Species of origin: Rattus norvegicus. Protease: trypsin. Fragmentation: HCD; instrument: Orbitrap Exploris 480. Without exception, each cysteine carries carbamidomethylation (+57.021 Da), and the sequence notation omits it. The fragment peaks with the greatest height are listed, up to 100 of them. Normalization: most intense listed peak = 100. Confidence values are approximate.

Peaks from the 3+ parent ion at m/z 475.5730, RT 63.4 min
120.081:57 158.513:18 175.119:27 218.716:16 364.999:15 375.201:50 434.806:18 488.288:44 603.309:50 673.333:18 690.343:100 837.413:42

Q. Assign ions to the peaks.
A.
y(1)	175.119
y(3)	375.201
y(4)	488.288
y(5)	603.309
y(6)	690.343
y(7)	837.413
immonium F	120.081

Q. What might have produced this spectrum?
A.
1) STSQALFSDLAER [0.99]